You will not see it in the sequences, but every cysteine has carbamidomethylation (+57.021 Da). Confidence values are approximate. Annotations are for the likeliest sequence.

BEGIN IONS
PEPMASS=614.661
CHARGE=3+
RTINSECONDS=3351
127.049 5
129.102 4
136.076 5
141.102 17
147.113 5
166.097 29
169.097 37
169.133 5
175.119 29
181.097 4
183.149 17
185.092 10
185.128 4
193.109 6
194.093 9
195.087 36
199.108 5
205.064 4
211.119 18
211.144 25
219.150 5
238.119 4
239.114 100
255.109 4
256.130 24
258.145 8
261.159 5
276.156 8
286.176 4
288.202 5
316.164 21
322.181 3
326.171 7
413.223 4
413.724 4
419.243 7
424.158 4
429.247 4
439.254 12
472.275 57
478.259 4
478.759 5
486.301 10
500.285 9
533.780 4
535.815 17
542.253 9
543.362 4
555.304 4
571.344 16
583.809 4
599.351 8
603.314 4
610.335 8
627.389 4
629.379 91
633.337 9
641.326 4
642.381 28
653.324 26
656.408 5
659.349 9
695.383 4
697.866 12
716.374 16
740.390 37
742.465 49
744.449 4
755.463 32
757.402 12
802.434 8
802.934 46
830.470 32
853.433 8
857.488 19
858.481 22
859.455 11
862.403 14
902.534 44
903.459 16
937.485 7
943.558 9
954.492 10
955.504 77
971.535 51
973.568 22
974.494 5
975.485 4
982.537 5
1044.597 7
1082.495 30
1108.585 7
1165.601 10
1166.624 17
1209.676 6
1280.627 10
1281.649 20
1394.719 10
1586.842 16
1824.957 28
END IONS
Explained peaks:
- 239.11: b2+
- 629.38: y5+
- 971.54: y8+
- 742.47: y6+
- 1082.50: b10-H2O+
- 175.12: y1+
- 857.49: y7+
- 211.12: a2+
- 716.37: b7-H2O+
- 1586.84: y14-NH3+
- 439.25: int PLID
- 1165.60: y10+
- 954.49: y8-NH3+
- 1280.63: y11+
- 659.35: b6-H2O+
- 542.25: b10-NH3++
- 633.34: int PLIDGH
- 853.43: b8-H2O+
- 802.43: y14++
- 1108.59: y9+
- 326.17: int DLP
- 419.24: y3+
- 288.20: y2+
- 424.16: int DGHN
- 429.25: y7++
Proposed sequence: HTPLIDGHNDLPIMLR [very high, 99%]
PTMs: none | Chemical formula: C81H132N24O23S | Bonds covered: 11 of 15 | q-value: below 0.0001 | Protein: Dipeptidase (SMACR_06589, A0A8S8ZTT7) | Position in protein: 115-130 | Observed mass: 1840.961 Da

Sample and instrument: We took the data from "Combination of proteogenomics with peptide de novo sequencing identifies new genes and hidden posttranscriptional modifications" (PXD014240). Taxonomy: Sordaria macrospora. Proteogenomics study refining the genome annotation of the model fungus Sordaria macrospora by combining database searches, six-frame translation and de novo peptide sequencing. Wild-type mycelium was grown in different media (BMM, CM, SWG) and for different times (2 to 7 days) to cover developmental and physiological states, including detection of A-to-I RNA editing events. The sample: strain: R19027 (wild type); genotype: wild type; genome: PRJNA391581; material: mycelium; time: 7 days; medium: BMM liquid medium; method: trypsin digestion, pH 8. The protease here was trypsin.